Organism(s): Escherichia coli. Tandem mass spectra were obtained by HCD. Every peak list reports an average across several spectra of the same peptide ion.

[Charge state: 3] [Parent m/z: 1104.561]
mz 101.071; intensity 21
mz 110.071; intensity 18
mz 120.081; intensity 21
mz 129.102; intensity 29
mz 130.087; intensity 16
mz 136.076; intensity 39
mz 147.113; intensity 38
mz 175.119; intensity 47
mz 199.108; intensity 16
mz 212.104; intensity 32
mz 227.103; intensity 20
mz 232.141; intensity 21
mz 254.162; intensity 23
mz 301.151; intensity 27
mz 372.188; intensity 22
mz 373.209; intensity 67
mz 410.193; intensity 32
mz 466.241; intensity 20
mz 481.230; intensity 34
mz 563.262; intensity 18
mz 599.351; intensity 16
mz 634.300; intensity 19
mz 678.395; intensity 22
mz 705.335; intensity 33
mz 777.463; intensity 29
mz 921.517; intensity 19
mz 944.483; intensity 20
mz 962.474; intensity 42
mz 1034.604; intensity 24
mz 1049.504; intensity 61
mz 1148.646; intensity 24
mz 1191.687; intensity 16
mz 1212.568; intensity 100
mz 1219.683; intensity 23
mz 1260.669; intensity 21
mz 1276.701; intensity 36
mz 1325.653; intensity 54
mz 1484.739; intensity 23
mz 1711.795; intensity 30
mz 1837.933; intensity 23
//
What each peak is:
175.119  y1+
232.141  y2+
563.262  y5+
634.300  y6+
705.335  y7+
962.474  y10+
1049.504  y11+
1212.568  y12+
1325.653  y13+
1711.795  y17+
254.162  b2+
466.241  b4+
678.395  b6+
777.463  b7+
921.517  b9+
1034.604  b10+
1148.646  b11+
1219.683  b12+
1276.701  b13+
944.483  b19++
1191.687  a12+
212.104  internal-PN
372.188  internal-SGIN
136.076  Y immonium
Best candidate: PRPDIVVSGINAGPNLGDDVIYSGTVAAAMEGR (prob. 99%)
Cleavages seen: 20 of 32; Source protein: 5'/3'-nucleotidase SurE (surE, P0A840); Protein positions: 82-114; Organism: Escherichia coli